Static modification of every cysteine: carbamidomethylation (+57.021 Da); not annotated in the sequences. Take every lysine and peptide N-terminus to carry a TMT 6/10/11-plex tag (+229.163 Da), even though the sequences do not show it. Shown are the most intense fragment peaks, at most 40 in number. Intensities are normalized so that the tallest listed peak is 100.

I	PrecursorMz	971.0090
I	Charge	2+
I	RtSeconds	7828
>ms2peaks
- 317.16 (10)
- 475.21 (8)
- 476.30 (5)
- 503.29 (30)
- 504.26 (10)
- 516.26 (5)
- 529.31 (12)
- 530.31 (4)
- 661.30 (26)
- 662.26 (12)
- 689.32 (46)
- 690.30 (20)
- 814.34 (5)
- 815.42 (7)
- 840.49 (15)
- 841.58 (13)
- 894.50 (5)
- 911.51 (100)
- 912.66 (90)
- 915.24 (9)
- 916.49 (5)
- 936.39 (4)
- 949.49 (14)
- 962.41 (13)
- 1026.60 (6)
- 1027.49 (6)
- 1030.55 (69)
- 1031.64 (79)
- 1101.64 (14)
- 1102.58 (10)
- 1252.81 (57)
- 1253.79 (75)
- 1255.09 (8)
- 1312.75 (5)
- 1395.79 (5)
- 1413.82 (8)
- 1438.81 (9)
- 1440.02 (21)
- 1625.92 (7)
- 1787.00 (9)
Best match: SWWPEDAPLTPVTGR
ID confidence: confident
Elemental formula: C87[13C]4H134N21[15N]O25; Theoretical neutral mass: 1939.9995 Da; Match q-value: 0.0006; Source protein: E3 ubiquitin-protein ligase HERC2 (PAPYR_6903, A0ABQ8UH86); Residues whose order the peaks leave open: P4-E5, P8-T10, P11-R15
Peak identities: {"317.16": "b1+", "475.21": "a2+", "503.29": "b2+", "504.26": "b2+ 13C", "529.31": "y5+", "530.31": "y5+ 13C", "661.30": "a3+", "689.32": "b3+", "690.30": "b3+ 13C", "840.49": "y8+", "894.50": "y9-NH3+", "911.51": "y9+", "1026.60": "y10+", "1030.55": "b6+", "1101.64": "b7+", "1102.58": "b7+ 13C", "1252.81": "y12+", "1438.81": "y13+"}

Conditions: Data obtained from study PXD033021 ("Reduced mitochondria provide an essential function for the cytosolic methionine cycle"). The sample originates from Paratrimastix pyriformis. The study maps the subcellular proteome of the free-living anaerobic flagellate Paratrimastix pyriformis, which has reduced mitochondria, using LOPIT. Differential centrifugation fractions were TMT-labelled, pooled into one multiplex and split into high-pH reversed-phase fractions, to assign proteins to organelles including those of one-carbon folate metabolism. Sample details: material: cells; tmt channels: differential centrifugation subcellular fractions (LOPIT). The protease used was trypsin. Instrument: Orbitrap Fusion (fragmentation by CID). Low-resolution MS/MS; allow 0.5 m/z on fragment masses.